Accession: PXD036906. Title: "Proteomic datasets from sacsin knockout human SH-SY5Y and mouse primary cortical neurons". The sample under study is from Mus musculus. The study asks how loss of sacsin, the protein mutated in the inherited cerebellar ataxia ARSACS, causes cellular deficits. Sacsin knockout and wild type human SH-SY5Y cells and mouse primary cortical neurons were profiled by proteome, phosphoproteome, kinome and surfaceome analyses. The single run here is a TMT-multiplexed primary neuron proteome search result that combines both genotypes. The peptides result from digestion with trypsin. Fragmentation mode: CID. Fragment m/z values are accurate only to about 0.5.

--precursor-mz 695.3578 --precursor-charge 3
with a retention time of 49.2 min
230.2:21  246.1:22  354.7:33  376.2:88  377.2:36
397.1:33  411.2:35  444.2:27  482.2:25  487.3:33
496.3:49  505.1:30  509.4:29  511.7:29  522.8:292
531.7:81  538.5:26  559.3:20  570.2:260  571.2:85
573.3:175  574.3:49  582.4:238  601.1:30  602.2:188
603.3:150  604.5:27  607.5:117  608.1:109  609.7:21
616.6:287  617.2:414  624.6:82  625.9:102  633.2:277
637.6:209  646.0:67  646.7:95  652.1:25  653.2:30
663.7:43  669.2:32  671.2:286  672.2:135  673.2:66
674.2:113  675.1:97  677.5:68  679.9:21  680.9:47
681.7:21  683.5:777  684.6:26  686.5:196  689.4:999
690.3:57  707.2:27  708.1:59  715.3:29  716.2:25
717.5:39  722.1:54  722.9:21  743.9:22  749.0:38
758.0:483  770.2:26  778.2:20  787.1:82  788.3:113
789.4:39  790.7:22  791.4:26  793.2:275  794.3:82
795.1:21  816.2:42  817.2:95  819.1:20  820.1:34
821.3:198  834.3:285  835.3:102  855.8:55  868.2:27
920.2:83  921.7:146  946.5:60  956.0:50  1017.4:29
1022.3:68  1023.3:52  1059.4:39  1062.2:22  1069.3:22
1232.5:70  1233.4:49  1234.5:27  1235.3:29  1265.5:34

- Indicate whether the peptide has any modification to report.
  Yes, it has a TMT 6/10/11-plex tag on the N-terminus.

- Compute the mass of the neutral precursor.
  Taking the proton mass 1.00728 off the m/z and then multiplying by 3 gives 2083.052 Da.

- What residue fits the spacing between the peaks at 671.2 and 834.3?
  A gap of 163.1 fits tyrosine (Y), residue mass 163.1.

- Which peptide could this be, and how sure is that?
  {"[+229.1629]-NNTYAPTATSYTPNLAR": "99%"}

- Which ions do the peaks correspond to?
  y2 at 246.1; y5 at 570.2; y6 at 671.2; y7 at 834.3; y9 at 1022.3; y9++ at 511.7; y12++ at 646.7; b3 at 559.3; b5 at 793.2; b8++ at 531.7; b9++ at 582.4; b10++ at 625.9; b11++ at 707.2; b12++ at 758.0; b15++ at 920.2; b8-H2O++ at 522.8; b9-H2O++ at 573.3; b10-H2O at 1232.5; b10-H2O++ at 617.2; parent-H2O+++ at 689.4; y5 13C at 571.2; y6 13C at 672.2; b5 13C at 794.3; y7 13C at 835.3; y9 13C at 1023.3